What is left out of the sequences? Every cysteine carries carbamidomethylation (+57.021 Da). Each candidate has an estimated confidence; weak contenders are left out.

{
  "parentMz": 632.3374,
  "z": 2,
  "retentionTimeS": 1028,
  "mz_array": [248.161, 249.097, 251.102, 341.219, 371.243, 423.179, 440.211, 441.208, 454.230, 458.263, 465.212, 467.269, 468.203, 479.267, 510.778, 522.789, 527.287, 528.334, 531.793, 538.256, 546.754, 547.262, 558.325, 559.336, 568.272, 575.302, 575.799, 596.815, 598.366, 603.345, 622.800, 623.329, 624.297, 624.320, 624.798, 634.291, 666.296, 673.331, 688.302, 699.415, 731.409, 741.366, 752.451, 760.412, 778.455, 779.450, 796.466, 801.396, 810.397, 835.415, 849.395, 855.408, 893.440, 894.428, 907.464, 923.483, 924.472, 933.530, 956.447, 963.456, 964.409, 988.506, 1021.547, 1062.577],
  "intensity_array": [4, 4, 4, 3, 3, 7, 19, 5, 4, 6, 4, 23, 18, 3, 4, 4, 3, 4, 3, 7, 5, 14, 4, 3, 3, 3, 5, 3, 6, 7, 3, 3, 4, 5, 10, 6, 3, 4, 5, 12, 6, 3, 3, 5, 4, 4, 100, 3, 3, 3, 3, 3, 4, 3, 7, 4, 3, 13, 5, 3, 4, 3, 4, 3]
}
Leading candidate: AMQHPTAGVPVR (99%)
Mods: none; Monoisotopic mass: 1262.6554 Da; Precursor error: +3.9 ppm; Explained intensity: 52%; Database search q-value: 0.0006; Measured neutral mass: 1262.660 Da; Residues whose order the peaks leave open: M2-Q3, A7-V9, P10-R12
What each peak is: y3 (371.243) | y6 (598.366) | y7 (699.415) | y8 (796.466) | y9 (933.530) | y9 2+ (467.269) | y11 2+ (596.815) | b4 (468.203) | b6 (666.296) | b9 (893.440) | y8-H2O (778.455) | y8-NH3 (779.450) | y9-H2O 2+ (458.263) | y10-NH3 2+ (522.789) | a4 (440.211) | precursor-H2O 2+ (623.329)

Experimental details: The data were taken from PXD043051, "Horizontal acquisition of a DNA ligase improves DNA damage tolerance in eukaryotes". Derived from Adineta vaga. Proteins were proteolysed with trypsin. MS instrument: timsTOF Pro.